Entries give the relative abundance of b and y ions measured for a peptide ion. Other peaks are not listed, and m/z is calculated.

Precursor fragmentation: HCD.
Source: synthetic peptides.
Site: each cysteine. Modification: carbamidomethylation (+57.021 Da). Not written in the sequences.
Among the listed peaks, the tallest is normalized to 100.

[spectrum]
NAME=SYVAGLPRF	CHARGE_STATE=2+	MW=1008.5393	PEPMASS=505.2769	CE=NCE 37
251.103 [62][b2] 350.171 [8][b3] 419.240 [19][y3] 532.324 [5][y4] 589.346 [56][y5]
660.383 [100][y6] 759.451 [54][y7]

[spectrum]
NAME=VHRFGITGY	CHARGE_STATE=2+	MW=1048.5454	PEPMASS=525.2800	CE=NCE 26
182.081 [35][y1] 237.135 [31][b2] 239.103 [39][y2] 299.166 [3][b5(2+)] 340.150 [31][y3]
355.708 [14][b6(2+)] 393.236 [17][b3] 406.232 [57][b7(2+)] 434.743 [48][b8(2+)] 453.234 [2][y4]
475.746 [100][y8(2+)] 510.256 [2][y5] 540.304 [6][b4] 597.326 [9][b5] 657.324 [9][y6]
710.410 [65][b6] 811.457 [21][b7] 813.425 [63][y7] 868.479 [23][b8] 950.484 [10][y8]

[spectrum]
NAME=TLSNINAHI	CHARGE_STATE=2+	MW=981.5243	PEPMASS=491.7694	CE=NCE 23
215.139 [33][b2] 269.161 [4][y2] 302.171 [3][b3] 340.198 [2][y3] 384.704 [4][y7(2+)]
416.214 [1][b4] 426.222 [1][b8(2+)] 441.246 [4][y8(2+)] 454.241 [9][y4] 529.298 [1][b5]
567.325 [5][y5] 681.368 [10][y6] 768.400 [100][y7] 881.484 [2][y8]

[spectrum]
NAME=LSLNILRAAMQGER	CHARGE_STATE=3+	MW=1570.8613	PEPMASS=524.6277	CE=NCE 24
175.119 [2][y1] 201.123 [22][b2] 310.645 [2][y5(2+)] 361.183 [5][y3] 405.763 [2][b7(2+)]
428.250 [3][b4] 441.282 [3][b8(2+)] 459.732 [7][y8(2+)] 476.801 [3][b9(2+)] 489.242 [7][y4]
516.274 [30][y9(2+)] 541.334 [2][b5] 572.816 [16][y10(2+)] 620.282 [8][y5] 629.838 [58][y11(2+)]
686.380 [100][y12(2+)] 691.319 [1][y6] 729.896 [97][y13(2+)] 762.356 [2][y7] 952.594 [2][b9]

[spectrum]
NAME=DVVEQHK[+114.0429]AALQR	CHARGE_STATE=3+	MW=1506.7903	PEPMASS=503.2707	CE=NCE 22
215.103 [17][b2] 314.171 [4][b3] 400.741 [1][y6(2+)] 416.262 [2][y3] 443.214 [1][b4]
469.270 [3][y7(2+)] 487.299 [4][y4] 511.257 [2][b8(2+)] 533.299 [5][y8(2+)] 558.336 [3][y5]
597.821 [27][y9(2+)] 647.355 [100][y10(2+)]

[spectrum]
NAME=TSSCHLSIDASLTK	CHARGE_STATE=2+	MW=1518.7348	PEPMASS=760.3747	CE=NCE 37
147.113 [57][y1] 189.087 [20][b2] 248.160 [100][y2] 361.245 [23][y3] 436.150 [6][b4]
448.277 [23][y4] 501.221 [8][b9(2+)] 519.314 [36][y5] 536.740 [4][b10(2+)] 542.803 [13][y10(2+)]
573.209 [51][b5] 622.819 [3][y11(2+)] 634.341 [19][y6] 666.335 [4][y12(2+)] 686.293 [48][b6]
709.851 [3][y13(2+)] 747.425 [12][y7] 773.325 [29][b7] 834.457 [50][y8] 886.409 [11][b8]
947.541 [29][y9] 1001.436 [26][b9] 1072.473 [16][b10] 1084.600 [15][y10] 1159.505 [14][b11]
1244.630 [4][y11] 1272.589 [2][b12] 1331.662 [2][y12]

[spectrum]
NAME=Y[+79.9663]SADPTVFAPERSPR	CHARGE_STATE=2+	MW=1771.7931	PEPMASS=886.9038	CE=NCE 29
175.119 [1][y1] 272.172 [4][y2] 359.204 [1][y3] 480.257 [3][y8(2+)] 515.305 [2][y4]
517.133 [1][b4] 529.791 [2][y9(2+)] 628.841 [100][y11(2+)] 686.354 [2][y12(2+)] 721.873 [2][y13(2+)]
741.400 [7][y6] 812.437 [5][y7] 814.302 [2][b7] 959.506 [4][y8] 961.370 [2][b8]
1032.407 [2][b9]

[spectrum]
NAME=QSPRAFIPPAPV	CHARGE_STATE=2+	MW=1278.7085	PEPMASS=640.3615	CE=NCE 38
215.139 [100][y2] 286.176 [2][y3] 383.229 [3][y4] 449.251 [4][b8(2+)] 469.252 [2][b4]
480.282 [25][y5] 540.289 [2][b5] 687.357 [14][b6] 800.441 [31][b7] 897.494 [1][b8]
994.547 [1][b9] 1064.625 [3][y10] 1065.584 [19][b10]

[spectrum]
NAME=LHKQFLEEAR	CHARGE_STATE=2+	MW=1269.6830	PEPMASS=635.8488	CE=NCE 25
175.119 [13][y1] 246.156 [18][y2] 251.150 [100][b2] 379.245 [11][b3] 507.304 [13][b4]
510.777 [24][y8(2+)] 579.307 [47][y9(2+)] 617.325 [11][y5] 764.394 [21][y6] 892.452 [61][y7]
1020.547 [100][y8] 1025.542 [13][b8]

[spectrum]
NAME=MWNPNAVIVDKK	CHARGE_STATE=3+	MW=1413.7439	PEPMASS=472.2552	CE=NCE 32
138.108 [2][y2(2+)] 147.113 [22][y1] 245.155 [1][y4(2+)] 275.208 [59][y2] 301.697 [7][y5(2+)]
318.127 [36][b2] 351.231 [2][y6(2+)] 390.235 [32][y3] 432.170 [31][b3] 443.771 [2][y8(2+)]
489.303 [55][y4] 492.298 [46][y9(2+)] 529.223 [7][b4] 549.319 [10][y10(2+)] 602.387 [100][y5]
642.359 [1][y11(2+)] 643.266 [11][b5] 701.456 [27][y6] 714.303 [32][b6] 772.493 [20][y7]
813.371 [5][b7] 886.536 [12][y8] 983.588 [30][y9]